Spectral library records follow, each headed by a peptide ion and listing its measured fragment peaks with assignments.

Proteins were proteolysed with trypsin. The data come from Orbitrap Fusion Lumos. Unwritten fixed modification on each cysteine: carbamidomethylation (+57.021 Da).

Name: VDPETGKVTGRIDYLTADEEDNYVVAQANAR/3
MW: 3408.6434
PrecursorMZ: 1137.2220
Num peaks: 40
178.282 86
227.103 24 internal PE
328.151 20 internal PET
431.237 22 y4
513.268 20 internal PETGK
559.296 32 y5
577.813 16
630.333 84 y6
715.888 15
716.390 15
729.402 100 y7
766.410 17
828.471 82 y8
859.444 21
923.965 17
966.491 17 b18(2+)
988.987 17
991.534 29 y9
1060.187 40
1065.859 80 y29(3+)
1103.022 26
1105.577 43 y10
1131.552 20 p-NH3(3+)
1153.548 21
1184.553 20
1185.053 42
1220.605 32 y11
1234.088 26
1284.118 19 y23-NH3(2+)
1292.104 17
1292.615 35 y23(2+)
1342.151 39 y24(2+)
1349.647 24 y12
1406.702 15
1434.712 29 y26(2+)
1478.691 26 y13
1479.693 29 y13 isotope
1485.739 38
1593.715 20 y14
1664.754 16 y15
Confidence: almost certain

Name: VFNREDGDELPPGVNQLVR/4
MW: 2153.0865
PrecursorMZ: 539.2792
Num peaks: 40
175.119 15 y1
178.281 11
197.129 10
219.149 22 a2
243.134 15 internal EL
252.134 45 internal PPG
274.188 16 y2
323.208 9
351.203 9 internal PPGV
387.272 24 y3
417.673 14
418.220 9 internal FNR
441.762 16 y8(2+)
467.207 10 b8(2+)
481.775 10 y9-NH3(2+)
490.288 60 y9(2+)
515.331 21 y4
515.734 10
531.729 22 b9(2+)
612.346 8 y5-NH3
629.373 68 y5
640.342 10
662.290 20
687.270 18
728.442 9 y6
785.463 28 y7
816.314 28
834.338 44
865.490 15 y8-NH3
882.516 65 y8
929.397 27
933.407 21 b8
935.387 8
947.422 15
963.381 100
979.568 11 y9
1062.449 87 b9
1076.464 11
1147.538 8 a10
1175.533 63 b10
Confidence: almost certain

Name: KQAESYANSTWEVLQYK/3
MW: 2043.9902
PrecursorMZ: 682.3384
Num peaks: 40
159.091 45 imm W
178.279 9
178.284 34
186.087 7 internal AN
288.134 7 internal TW
310.176 35 y2
316.130 9 internal WE
340.175 7
341.219 8 internal VLQ
420.225 11 y3-H2O
421.209 13 y3-NH3
438.235 25 y3
457.241 13 b4
474.745 21 y7-NH3(2+)
481.223 21 b9-H2O(2+)
483.259 8 y7(2+)
490.228 8 b9(2+)
522.741 10
531.747 6 b10-H2O(2+)
544.273 13 b5
551.320 52 y4
624.787 8 b11-H2O(2+)
625.287 9 b11-H2O(2+) isotope
650.388 52 y5
664.329 7
670.332 6
707.337 34 b6
761.420 8 y6-H2O
778.374 45 b7
779.431 93 y6
892.418 26 b8
961.439 14 b9-H2O
965.510 100 y7
979.450 11 b9
1045.461 8
1062.487 19 b10-H2O
1066.560 22 y8
1080.497 25 b10
1117.568 7
1153.591 12 y9
Confidence: almost certain